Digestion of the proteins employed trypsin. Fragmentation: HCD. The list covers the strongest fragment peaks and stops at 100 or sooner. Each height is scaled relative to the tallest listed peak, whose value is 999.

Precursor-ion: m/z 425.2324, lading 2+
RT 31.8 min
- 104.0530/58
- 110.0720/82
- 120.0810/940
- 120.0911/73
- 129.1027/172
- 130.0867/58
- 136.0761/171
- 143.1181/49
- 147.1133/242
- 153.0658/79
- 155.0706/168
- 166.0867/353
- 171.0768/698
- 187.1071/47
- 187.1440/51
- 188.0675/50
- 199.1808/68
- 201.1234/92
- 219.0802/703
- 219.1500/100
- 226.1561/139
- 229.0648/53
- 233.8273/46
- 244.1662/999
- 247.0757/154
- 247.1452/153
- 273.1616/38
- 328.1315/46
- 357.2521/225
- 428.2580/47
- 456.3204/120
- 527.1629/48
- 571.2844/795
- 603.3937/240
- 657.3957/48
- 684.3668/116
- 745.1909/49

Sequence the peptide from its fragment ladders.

The precursor appears at m/z 425.2324 with charge 2+; its neutral mass is 848.450 Da.

Stepping through the y ions from the C-terminus, beginning from water plus a proton (19.018):
y1 147.1133: +128.0955 = K
y2 244.1662: +97.0529 = P
y3 357.2521: +113.0859 = L/I
y4 456.3204: +99.0683 = V
y5 603.3937: +147.0733 = F
Going from the last y ion to the whole peptide (MH+): 246.06 = tentatively D + M, order unknown

Combined: {246.06}FVLPK. These steps give only the mass of each gap. L = Leu or Ile.

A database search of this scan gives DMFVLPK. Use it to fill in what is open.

246.06 Da is DM, whose residues add up to 246.067.
Peptide mass: 848.447 Da (calculated).

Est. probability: 99%
What each peak is:
- 147.1133: y1+
- 244.1662: y2+
- 357.2521: y3+
- 456.3204: y4+
- 603.3937: y5+
- 247.0757: b2+
- 129.1027: y1-H2O+
- 130.0867: y1-NH3+
- 226.1561: y2-H2O+
- 229.0648: b2-H2O+
- 219.0802: a2+
- 219.1500: internal-FV-CO
- 247.1452: internal-FV
- 104.0530: M immonium
- 120.0810: F immonium